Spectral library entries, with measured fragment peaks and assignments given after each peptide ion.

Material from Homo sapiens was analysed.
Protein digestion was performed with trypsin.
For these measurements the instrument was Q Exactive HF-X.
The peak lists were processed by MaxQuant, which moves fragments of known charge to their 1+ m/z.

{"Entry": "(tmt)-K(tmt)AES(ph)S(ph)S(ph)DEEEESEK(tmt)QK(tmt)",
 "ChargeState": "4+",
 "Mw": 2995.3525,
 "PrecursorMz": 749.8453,
 "x": [110.072,147.077,156.124,173.150,175.072,175.119,176.160,230.171,376.277,463.309,504.336,550.341,559.434,587.430,619.364,630.472,637.374,658.467,736.445,758.438,759.515,787.510,856.532,861.595,925.555,943.566,994.576,1077.671,1109.604,1127.613,1151.640,1206.716,1335.758,1464.801,1575.832,1593.843,1708.875,1846.912,1915.932,2214.243,2232.249,2250.262,2330.223,2527.301,2529.302,2546.314,2565.332,2585.387,2603.403,2611.403,2629.422,2644.284,2647.435,2684.428,2702.440,2709.369,2720.450,2727.386,2738.460,2745.402,2782.406,2800.415,2818.428,2898.390],
 "relInt": [4.4,4.3,3.4,4.6,3.5,3.8,3.8,39.6,18.7,19.6,3.7,18.8,4.7,7.4,3.5,4.5,34.1,5.5,4.1,4.3,7.3,19.7,11.9,7.0,11.0,5.1,5.7,7.8,8.7,6.0,4.2,4.5,4.3,4.4,4.7,7.0,7.0,3.3,4.4,3.1,4.8,5.7,3.2,3.3,7.8,36.3,10.5,5.3,6.4,5.3,8.7,6.6,8.0,22.7,100.0,5.1,56.1,5.9,12.8,4.8,11.0,46.6,17.8,6.5],
 "annotation": ["","","","","","","","intact tag","y1","","y2","","a1","b1","","a2","","b2","","","a3","b3","b4-H3PO4","y3","","","","y5","","","","y6","y7","y8","y9-H2O","y9","y10","","","","","","","","","","","","","","","","","","","","","","","","","","",""]}
Est. probability: 95%